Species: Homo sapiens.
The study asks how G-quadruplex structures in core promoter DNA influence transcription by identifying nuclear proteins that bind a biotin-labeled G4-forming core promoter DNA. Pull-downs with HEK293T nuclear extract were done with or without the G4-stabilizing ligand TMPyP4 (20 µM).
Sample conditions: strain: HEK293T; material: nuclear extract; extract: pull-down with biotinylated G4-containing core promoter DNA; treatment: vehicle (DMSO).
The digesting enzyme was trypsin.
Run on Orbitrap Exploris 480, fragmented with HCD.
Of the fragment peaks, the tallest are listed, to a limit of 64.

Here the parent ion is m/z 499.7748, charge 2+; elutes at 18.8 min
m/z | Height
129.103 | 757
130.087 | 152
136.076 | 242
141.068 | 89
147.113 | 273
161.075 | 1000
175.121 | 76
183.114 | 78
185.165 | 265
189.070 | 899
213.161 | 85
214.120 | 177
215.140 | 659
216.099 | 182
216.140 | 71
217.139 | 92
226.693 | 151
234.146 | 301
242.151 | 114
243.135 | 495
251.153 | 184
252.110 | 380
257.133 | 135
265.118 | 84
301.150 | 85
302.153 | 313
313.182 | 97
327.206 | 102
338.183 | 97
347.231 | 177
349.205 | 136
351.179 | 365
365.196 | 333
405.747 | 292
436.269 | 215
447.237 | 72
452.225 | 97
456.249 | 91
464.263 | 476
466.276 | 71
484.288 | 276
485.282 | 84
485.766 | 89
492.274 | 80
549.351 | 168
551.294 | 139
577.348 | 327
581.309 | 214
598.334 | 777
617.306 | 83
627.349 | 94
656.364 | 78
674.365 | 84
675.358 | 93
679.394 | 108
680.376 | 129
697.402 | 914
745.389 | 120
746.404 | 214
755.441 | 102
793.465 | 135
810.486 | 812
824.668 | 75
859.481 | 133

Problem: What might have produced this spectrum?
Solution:
#1 GMLVNHLSK: 0.99

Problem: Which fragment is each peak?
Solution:
  161.075 a2
  697.402 y6
  189.070 b2
  810.486 y7
  598.334 y5
  129.103 y1-H2O
  464.263 LVNH internal
  252.110 NH internal
  351.179 VNH internal
  365.196 NHL internal
  302.153 b3
  234.146 y2
  405.747 y7++
  484.288 y4
  147.113 y1
  185.165 LV-CO internal
  581.309 y5-NH3
  251.153 HL internal
  347.231 y3
  214.120 VN internal
  130.087 y1-NH3
  349.205 y6++
  793.465 y7-NH3
  680.376 y6-NH3
  679.394 y6-H2O
  327.206 LVN internal
  452.225 NHLS internal
  338.183 HLS internal
  213.161 LV internal
  466.276 y4-H2O

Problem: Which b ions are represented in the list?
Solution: b2 and b3.

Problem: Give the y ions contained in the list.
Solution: y1, y2, y3, y4, y5, y6 and y7.

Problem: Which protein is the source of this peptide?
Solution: PR domain zinc finger protein 10 (PRDM10, Q9NQV6), residues 740 to 748.